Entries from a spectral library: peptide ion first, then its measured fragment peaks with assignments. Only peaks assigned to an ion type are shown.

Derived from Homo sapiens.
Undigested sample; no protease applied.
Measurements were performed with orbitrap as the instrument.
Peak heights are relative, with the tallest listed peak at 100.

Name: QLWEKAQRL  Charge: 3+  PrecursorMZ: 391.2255
84.045 26 Imm-E-18
84.082 50 Imm-K-17
86.097 40 Imm-L/I
101.072 7 a1
101.108 3 Imm-K
102.056 5 Imm-E
159.092 91 Imm-W
214.155 12 a2
224.140 32 b2-18
225.124 4 b2-17
271.179 3 y2-17
288.137 6 WE-28 internal
288.204 10 y2
299.688 8 y5-17^2
316.130 8 WE internal
372.723 9 y6^2
399.239 6 y3-17
411.203 6 b3-17
416.263 34 y3
470.273 4 y4-17
487.300 100 y4
520.787 3 b8^2
539.262 11 b4-18
598.368 4 y5-17
615.395 70 y5
726.427 50 y6-18
727.416 3 y6-17
738.397 8 b6-18
744.435 30 y6
913.493 38 y7-17
930.513 38 y7
1022.554 11 b8-18
1040.564 47 b8
1043.602 6 y8
Certainty: 0.99